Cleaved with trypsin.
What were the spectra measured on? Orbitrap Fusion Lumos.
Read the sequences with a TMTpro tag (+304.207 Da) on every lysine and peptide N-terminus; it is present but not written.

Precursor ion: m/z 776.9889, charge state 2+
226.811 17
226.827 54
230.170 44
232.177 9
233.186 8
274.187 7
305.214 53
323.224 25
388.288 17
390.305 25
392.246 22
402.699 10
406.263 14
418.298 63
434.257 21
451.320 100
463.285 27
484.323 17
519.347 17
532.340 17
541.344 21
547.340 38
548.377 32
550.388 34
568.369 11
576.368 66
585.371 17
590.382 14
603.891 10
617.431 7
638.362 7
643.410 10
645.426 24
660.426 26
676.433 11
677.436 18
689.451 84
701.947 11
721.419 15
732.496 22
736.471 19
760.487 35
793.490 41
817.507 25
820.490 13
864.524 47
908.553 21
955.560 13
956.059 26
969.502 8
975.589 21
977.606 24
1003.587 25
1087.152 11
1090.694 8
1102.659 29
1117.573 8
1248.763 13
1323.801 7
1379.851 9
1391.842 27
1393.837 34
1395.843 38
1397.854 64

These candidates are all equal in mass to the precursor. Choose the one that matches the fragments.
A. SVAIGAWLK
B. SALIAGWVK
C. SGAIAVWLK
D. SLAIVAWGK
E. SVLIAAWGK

Best fit: B
Totals of matched b and y ions: 3 for A, 15 for B, 3 for C, 7 for D and 3 for E.

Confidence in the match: high
Ion assignments: y1 451.320 | b4 689.451 | b3 576.368 | whole tag 305.214 | y5 864.524 | y4 793.490 | b5 760.487 | y2 550.388 | a3 548.377 | b8 1102.659 | b2 463.285 | b6 817.507 | b7 1003.587 | y6 977.606 | a5 732.496 | b1 392.246 | a7 975.589 | y3 736.471 | y7 1090.694